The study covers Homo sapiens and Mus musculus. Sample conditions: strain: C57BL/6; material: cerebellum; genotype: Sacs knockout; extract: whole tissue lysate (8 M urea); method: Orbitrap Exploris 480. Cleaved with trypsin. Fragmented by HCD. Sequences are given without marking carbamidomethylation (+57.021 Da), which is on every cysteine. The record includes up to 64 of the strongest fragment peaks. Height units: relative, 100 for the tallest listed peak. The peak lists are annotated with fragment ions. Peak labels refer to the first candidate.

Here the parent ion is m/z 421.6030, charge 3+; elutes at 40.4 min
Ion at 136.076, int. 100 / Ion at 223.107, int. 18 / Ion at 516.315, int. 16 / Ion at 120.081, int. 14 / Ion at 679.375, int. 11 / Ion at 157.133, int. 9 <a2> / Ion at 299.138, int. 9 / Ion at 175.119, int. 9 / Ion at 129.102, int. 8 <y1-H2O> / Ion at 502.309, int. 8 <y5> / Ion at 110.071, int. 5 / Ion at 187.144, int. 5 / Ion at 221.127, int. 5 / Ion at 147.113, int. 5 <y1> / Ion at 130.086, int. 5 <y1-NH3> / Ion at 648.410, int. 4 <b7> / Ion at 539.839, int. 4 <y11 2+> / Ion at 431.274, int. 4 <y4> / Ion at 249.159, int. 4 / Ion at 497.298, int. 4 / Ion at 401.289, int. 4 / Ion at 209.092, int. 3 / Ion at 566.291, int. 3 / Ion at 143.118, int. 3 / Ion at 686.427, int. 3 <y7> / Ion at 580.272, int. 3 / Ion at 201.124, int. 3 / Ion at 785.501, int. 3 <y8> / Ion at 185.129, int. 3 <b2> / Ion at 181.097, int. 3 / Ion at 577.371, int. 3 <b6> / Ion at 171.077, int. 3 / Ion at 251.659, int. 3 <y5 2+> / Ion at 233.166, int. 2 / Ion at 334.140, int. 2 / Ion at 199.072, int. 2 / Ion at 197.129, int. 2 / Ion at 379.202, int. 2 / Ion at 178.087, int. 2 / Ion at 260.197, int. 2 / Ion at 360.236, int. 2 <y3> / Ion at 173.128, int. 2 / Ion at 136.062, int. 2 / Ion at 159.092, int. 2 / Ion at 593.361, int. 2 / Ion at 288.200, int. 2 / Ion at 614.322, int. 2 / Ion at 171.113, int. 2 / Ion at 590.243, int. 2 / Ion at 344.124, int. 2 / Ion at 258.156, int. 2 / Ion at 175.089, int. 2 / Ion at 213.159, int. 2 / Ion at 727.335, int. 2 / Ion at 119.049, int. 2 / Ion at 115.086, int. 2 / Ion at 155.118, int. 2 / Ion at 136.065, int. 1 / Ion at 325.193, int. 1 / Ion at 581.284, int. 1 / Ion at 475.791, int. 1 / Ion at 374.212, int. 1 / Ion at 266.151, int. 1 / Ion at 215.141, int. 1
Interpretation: ALLT(-h2o)PVAIAAGRK
Match confidence: 0.85
Close rivals: another sequence or form, 0.15
Modified residues: dehydration on T4; Theoretical neutral mass: 1261.7870 Da; Precursor error: +0.1 ppm; Share of listed intensity explained: 19%; Bonds covered: 8 of 12